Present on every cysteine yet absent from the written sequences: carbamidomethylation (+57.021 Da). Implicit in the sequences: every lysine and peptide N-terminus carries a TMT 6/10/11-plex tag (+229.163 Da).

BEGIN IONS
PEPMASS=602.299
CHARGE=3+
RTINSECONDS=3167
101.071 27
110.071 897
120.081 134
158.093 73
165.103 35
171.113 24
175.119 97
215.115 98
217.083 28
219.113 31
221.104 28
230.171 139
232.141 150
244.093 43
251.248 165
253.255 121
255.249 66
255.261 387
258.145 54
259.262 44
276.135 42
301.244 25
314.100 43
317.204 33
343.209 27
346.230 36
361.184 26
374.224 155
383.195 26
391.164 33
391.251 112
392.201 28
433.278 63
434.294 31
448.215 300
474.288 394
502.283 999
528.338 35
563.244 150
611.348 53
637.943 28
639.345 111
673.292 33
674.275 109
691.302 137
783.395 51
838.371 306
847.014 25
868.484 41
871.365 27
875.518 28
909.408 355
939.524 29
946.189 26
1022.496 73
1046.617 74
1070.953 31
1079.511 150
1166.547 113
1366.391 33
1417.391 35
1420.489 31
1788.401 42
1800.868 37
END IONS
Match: SGQHSGLAFQDSEGR (confident, 99%)
Modified residues: only the fixed ones
Matched intensity: 77%
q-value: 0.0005
Precursor neutral mass: 1803.875 Da
Stretches of unproven order: none
Fragment assignments:
101.071 → immonium Q
110.071 → immonium H
120.081 → immonium F
158.093 → y1-NH3
171.113 → internal GL
175.119 → y1
215.115 → y2-NH3
217.083 → internal SE
219.113 → internal AF
230.171 → intact tag
232.141 → y2
244.093 → internal QD
258.145 → internal SGL
276.135 → internal FQ
317.204 → b1
346.230 → a2
361.184 → y3
374.224 → b2
383.195 → b6-H2O 2+
391.164 → internal FQD
392.201 → b6 2+
448.215 → y4
474.288 → a3
502.283 → b3
563.244 → y5
611.348 → a4
639.345 → b4
673.292 → y6-H2O
674.275 → y6-NH3
691.302 → y6
783.395 → b6
838.371 → y7
909.408 → y8
1022.496 → y9
1079.511 → y10
1166.547 → y11

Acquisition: Taxonomy: Mytilus galloprovincialis. Protein digestion was performed with trypsin. The mass spectrometer was LTQ Orbitrap Elite.